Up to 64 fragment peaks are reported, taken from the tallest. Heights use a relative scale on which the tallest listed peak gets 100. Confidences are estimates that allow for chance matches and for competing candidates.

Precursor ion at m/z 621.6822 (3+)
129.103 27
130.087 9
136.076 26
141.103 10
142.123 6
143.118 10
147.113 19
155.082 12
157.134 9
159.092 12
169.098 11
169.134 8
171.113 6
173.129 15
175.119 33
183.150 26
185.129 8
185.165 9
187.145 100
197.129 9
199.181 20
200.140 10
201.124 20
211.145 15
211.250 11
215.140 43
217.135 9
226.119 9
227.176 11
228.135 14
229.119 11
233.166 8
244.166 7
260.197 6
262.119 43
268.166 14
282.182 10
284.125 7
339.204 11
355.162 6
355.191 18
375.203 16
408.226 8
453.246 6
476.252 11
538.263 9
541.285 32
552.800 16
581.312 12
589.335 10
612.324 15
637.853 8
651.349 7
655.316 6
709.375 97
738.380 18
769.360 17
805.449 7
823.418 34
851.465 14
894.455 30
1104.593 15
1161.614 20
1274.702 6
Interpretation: TIFNIIGPLANPAGATHR (99%)
Mods: none | Formula: C84H135N25O23 | Calculated mass: 1862.0163 Da | Precursor mass error: +4.6 ppm | Bond coverage: 11 of 17 | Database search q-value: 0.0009 | Measured neutral mass: 1862.025 Da
Fragment ions: 175.119 -> y1 | 541.285 -> y5 | 612.324 -> y6 | 709.375 -> y7 | 355.191 -> y7^2 | 823.418 -> y8 | 894.455 -> y9 | 1104.593 -> y11 | 552.800 -> y11^2 | 1161.614 -> y12 | 581.312 -> y12^2 | 1274.702 -> y13 | 637.853 -> y13^2 | 215.140 -> b2 | 476.252 -> b4 | 589.335 -> b5 | 197.129 -> b2-H2O | 187.145 -> a2 | 141.103 -> int. PA-CO | 143.118 -> int. IG-CO | 155.082 -> int. GP | 157.134 -> int. LA-CO | 169.098 -> int. PA | 171.113 -> int. IG | 183.150 -> int. PL-CO | 185.129 -> int. LA | 199.181 -> int. II-CO | 200.140 -> int. NI-CO | 211.145 -> int. PL | 226.119 -> int. PAG | 227.176 -> int. II | 228.135 -> int. NI | 262.119 -> int. FN | 268.166 -> int. IGP | 282.182 -> int. PLA | 339.204 -> int. GPLA | 375.203 -> int. IFN

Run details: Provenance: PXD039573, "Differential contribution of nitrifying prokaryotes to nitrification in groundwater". Sample conditions: material: groundwater filter biomass (0.2 µm); setting: karstic carbonate rock aquifer groundwater; extract: phenol-chloroform protein extract, in-gel tryptic digest. Enzymatic digestion was performed using trypsin. MS2 spectra: HCD, acquired on Q Exactive HF.